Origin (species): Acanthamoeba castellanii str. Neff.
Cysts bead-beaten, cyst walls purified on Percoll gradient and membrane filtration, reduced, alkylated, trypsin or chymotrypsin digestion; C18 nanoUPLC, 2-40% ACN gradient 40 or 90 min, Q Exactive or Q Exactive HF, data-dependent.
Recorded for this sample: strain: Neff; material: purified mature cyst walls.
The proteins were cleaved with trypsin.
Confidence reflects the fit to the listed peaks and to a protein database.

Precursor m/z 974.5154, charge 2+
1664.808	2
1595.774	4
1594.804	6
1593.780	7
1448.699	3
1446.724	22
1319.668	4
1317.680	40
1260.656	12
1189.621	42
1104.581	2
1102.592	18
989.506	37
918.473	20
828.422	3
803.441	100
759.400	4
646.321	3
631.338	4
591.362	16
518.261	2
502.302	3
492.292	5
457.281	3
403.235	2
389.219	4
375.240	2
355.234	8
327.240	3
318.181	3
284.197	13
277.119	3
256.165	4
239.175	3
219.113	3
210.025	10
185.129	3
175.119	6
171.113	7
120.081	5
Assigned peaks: 175.12 = y1; 492.29 = y4; 591.36 = y5; 803.44 = y7; 918.47 = y8; 989.51 = y9; 1102.59 = y10; 1189.62 = y11; 1260.66 = y12; 1317.68 = y13; 1446.72 = y14; 1593.78 = y15; 171.11 = b2; 284.20 = b3; 355.23 = b4; 502.30 = b5; 631.34 = b6; 759.40 = b8; 828.42 = b9-H2O; 327.24 = a4; 185.13 = int. AL; 219.11 = int. AF; 256.17 = int. ALA; 277.12 = int. FE; 318.18 = int. VFA; 403.24 = int. ALAF; 120.08 = F immonium
Proposed sequence: VALAFEGASLADPDVFAVR (very high, 99%)
Modifications: none | Intensity explained: 89% | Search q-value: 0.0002 | Protein match: Peptidase M16 family protein (ACA1_087670, L8GTW2) | Taxon: Acanthamoeba castellanii | Observed mass: 1947.016 Da | Residues the ladder does not order: V1-A2, P13-D14, F16-V18